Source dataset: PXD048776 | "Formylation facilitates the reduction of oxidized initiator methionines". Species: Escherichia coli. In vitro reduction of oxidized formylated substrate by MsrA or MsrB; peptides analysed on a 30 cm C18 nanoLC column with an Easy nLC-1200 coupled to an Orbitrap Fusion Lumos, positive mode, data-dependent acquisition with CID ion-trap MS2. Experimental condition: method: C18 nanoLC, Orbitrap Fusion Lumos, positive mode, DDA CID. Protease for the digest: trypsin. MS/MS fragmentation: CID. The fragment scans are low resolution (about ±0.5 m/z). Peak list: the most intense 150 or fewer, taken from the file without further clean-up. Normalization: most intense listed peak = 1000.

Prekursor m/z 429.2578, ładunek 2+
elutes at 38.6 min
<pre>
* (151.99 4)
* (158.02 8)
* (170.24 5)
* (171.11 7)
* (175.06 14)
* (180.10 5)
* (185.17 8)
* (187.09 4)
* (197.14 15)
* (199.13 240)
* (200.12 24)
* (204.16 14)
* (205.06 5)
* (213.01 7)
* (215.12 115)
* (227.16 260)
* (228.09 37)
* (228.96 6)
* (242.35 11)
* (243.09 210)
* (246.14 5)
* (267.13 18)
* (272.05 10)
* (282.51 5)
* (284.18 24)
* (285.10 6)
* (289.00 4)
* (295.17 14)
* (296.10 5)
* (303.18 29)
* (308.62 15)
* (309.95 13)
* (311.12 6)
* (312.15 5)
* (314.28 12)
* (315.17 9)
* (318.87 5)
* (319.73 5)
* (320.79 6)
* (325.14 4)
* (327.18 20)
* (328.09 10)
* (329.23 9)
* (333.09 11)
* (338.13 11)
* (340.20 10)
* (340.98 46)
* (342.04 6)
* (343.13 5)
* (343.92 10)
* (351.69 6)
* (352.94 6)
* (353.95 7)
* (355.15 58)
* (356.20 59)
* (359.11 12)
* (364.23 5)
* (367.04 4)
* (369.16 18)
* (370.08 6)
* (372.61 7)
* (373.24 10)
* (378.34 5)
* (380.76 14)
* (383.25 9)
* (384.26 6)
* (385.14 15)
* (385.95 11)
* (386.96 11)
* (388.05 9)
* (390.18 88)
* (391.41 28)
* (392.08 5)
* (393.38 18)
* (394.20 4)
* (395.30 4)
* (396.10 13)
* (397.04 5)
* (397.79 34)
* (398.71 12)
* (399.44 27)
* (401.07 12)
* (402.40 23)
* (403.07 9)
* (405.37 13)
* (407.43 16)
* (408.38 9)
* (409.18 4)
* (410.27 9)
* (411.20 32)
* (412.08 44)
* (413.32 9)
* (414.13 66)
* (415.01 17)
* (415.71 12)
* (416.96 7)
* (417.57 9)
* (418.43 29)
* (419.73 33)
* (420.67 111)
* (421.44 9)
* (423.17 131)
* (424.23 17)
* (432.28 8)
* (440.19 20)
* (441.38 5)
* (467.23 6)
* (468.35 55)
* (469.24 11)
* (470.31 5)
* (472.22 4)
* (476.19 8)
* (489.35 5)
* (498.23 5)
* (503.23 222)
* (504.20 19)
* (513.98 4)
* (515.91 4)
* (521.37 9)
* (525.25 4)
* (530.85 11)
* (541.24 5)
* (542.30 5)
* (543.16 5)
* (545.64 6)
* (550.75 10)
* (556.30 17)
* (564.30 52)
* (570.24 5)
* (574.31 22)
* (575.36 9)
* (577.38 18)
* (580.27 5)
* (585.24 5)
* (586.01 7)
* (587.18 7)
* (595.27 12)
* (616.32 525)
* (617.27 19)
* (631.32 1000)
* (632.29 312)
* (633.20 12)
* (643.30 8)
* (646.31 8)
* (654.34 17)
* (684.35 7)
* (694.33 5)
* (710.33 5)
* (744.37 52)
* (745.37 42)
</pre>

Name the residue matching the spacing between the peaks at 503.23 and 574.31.
Here the gap is 71.08, a match for alanine (A) with its residue mass of 71.04.

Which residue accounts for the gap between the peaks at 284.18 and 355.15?
With a residue mass of 71.04, alanine (A) matches the gap of 70.97.

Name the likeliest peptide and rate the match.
{"ILGAIGEGK": "99%"}

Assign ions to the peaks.
ion	m/z
a2	199.13
b2	227.16
y5-18^2	243.09
b3	284.18
a4	327.18
b4	355.15
y4	390.18
b5	468.35
b5+i	469.24
y5	503.23
y5+i	504.20
y6	574.31
y6+i	575.36
y7	631.32
y7+i	632.29
y8	744.37

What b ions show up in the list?
b2, b3, b4 and b5.

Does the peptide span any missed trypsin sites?
Count: 0.

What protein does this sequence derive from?
Probable hypoxanthine oxidase XdhD (xdhD, Q8XD64), residues 600 to 608.